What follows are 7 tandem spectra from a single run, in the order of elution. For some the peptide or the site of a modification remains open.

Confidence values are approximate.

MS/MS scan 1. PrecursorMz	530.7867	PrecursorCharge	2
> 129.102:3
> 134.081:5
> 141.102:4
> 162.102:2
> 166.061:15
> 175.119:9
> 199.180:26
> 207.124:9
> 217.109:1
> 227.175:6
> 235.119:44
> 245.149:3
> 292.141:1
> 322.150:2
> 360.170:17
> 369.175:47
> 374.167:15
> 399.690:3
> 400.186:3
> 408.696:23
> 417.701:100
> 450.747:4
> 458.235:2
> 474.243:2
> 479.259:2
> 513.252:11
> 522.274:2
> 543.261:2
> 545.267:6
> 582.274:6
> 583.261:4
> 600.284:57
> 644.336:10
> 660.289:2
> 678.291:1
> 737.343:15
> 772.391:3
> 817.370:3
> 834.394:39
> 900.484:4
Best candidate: LIPHSGSH[+57.0215]R
Chance of being right: 70%
Peaks accounted for:
- y1, 175.119
- a2, 199.180
- internal-PH-CO, 207.124
- b2, 227.175
- internal-PH, 235.119
- internal-PHS, 322.150
- y6-H2O²⁺, 360.170
- y6²⁺, 369.175
- y7-H2O²⁺, 408.696
- y7²⁺, 417.701
- y8²⁺, 474.243
- y4, 513.252
- prec-NH3²⁺, 522.274
- y5-H2O, 582.274
- y5-NH3, 583.261
- y5, 600.284
- y6, 737.343
- y7-NH3, 817.370
- y7, 834.394

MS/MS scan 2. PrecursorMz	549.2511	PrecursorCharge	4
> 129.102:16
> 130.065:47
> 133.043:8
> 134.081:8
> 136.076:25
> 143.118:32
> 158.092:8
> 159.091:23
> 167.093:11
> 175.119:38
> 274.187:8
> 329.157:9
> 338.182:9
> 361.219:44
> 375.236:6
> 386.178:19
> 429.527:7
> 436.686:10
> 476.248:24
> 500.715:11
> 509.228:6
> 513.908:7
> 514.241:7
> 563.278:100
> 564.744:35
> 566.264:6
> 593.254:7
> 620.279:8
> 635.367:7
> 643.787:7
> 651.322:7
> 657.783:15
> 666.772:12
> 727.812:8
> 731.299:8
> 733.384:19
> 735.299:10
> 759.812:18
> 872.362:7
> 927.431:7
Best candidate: [+57.0215]-RGDYADHQQWM[+15.9949]GLSDSVR
Chance of being right: 60%
Competing matches: RGD[+57.0215]YADHQQWM[+15.9949]GLSDSVR - 5%
Positional isomers that this scan does not fully resolve.
Peaks accounted for (best match):
- Imm-Y, 136.076
- y1-NH3, 158.092
- Imm-W, 159.091
- y1, 175.119
- y2, 274.187
- y3, 361.219
- b3, 386.178
- b7²⁺, 436.686
- y4, 476.248
- b8²⁺, 500.715
- y5, 563.278
- b9²⁺, 564.744
- b5, 620.279
- b10²⁺, 657.783
- b11²⁺, 731.299
- y7, 733.384
- b6, 735.299
- b12²⁺, 759.812
- b7, 872.362

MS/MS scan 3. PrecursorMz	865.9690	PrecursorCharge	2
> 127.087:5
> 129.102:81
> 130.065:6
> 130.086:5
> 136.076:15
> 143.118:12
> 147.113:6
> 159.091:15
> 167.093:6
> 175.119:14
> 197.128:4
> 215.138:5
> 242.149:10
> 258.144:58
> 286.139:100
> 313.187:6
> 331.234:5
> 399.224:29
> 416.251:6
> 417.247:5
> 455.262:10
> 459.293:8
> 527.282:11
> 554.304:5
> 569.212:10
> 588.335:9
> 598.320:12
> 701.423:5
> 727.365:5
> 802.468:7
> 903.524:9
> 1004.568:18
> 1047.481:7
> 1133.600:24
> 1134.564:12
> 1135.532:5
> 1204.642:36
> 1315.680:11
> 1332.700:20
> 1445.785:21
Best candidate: VEGLQAQ[+0.9840]ALYPWRAK
Chance of being right: 90%
Molecular formula: C80H123N21O22
Taxon: Homo sapiens
Order not shown by the fragments: V1-G3, A8-A14
Peaks accounted for:
- y1-H2O, 129.102
- y1-NH3, 130.086
- Imm-Y, 136.076
- y1, 147.113
- Imm-W, 159.091
- internal-LQ, 242.149
- a3, 258.144
- b3, 286.139
- internal-LQA, 313.187
- b4, 399.224
- b5, 527.282
- b6, 598.320
- b7, 727.365
- y8, 1004.568
- y9, 1133.600
- y10, 1204.642
- y11-NH3, 1315.680
- y11, 1332.700
- y12, 1445.785

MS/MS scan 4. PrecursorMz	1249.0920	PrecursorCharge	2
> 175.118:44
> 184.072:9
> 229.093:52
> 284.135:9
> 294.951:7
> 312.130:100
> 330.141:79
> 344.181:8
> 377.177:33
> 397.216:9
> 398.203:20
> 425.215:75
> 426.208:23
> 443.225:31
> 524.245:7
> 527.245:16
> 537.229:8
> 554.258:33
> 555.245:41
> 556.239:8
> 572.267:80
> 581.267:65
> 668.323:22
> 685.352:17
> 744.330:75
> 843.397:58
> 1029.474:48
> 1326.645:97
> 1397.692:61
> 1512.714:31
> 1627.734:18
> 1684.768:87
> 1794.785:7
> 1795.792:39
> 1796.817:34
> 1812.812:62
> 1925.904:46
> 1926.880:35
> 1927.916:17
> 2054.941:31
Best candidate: [+57.0215]-GNTIEIQGDDAPSLWVYGFSDR
Chance of being right: 60%
Peaks accounted for:
- y1, 175.118
- b2, 229.093
- b3-H2O, 312.130
- b3, 330.141
- internal-TIE, 344.181
- y3, 377.177
- b4-H2O, 425.215
- b4, 443.225
- y4, 524.245
- b5-H2O, 554.258
- b5-NH3, 555.245
- b5, 572.267
- y5, 581.267
- b6-NH3, 668.323
- b6, 685.352
- y6, 744.330
- y7, 843.397
- y8, 1029.474
- y11, 1326.645
- y12, 1397.692
- y13, 1512.714
- y14, 1627.734
- y15, 1684.768
- y16-NH3, 1795.792
- y16, 1812.812
- y17, 1925.904
- y18, 2054.941

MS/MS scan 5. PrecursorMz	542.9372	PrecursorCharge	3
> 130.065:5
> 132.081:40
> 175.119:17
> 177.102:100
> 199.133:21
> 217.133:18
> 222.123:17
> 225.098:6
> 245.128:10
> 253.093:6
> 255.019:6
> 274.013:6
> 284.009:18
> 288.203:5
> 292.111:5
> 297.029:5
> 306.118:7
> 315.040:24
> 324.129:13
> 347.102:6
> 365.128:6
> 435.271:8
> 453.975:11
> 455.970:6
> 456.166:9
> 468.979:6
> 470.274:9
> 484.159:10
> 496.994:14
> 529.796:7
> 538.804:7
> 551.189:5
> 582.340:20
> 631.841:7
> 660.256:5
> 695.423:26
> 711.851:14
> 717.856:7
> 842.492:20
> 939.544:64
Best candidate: [+57.0215]-FC[+57.0215]ADHPFLFFIR
Chance of being right: 90%
Molecular formula: C79H107N19O17S
Order not shown by the fragments: A3-D4
Peaks accounted for:
- y1, 175.119
- a1, 177.102
- internal-PF-CO, 217.133
- internal-DH-CO, 225.098
- internal-PF, 245.128
- internal-DH, 253.093
- y2, 288.203
- internal-ADH, 324.129
- internal-C[+57.0215]AD, 347.102
- b2, 365.128
- y3, 435.271
- y7²⁺, 470.274
- internal-C[+57.0215]ADH, 484.159
- y8²⁺, 538.804
- b4, 551.189
- y4, 582.340
- y10²⁺, 631.841
- y5, 695.423
- y11²⁺, 711.851
- y6, 842.492
- y7, 939.544

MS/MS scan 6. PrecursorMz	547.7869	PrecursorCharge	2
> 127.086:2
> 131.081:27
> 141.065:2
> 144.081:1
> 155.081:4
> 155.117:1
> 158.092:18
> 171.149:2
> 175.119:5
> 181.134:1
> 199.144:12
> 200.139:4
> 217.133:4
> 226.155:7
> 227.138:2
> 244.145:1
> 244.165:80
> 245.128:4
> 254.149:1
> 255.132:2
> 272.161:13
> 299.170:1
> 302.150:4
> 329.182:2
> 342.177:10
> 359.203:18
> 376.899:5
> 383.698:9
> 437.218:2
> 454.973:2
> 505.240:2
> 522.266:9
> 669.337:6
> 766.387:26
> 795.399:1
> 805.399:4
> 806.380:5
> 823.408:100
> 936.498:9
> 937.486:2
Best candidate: AYVSTLMGVPG
Chance of being right: 30%
Peaks accounted for:
- y2-H2O, 155.081
- y3, 272.161
- y4, 329.182
- b5, 522.266
- b7, 766.387
- b8-H2O, 805.399
- b8, 823.408

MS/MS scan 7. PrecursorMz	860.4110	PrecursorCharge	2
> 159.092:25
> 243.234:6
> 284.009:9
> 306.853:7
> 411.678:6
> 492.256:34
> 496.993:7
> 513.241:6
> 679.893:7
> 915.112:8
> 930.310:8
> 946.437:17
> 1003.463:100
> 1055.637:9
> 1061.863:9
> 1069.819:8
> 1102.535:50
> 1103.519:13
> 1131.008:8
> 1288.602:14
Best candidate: VSSGTWVGYQYPGYR
Chance of being right: 90%
Molecular formula: C80H110N20O23
Taxon: Homo sapiens
Order not shown by the fragments: V1-T5, Y9-Y11, P12-R15
Peaks accounted for:
- Imm-W, 159.092
- y4, 492.256
- y7, 946.437
- y8, 1003.463
- y9, 1102.535
- y10, 1288.602

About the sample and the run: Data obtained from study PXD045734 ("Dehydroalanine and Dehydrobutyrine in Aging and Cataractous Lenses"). Sample species: Homo sapiens. The proteins had been digested by trypsin. Mass spectrometer: Q Exactive. Fragmentation method: HCD.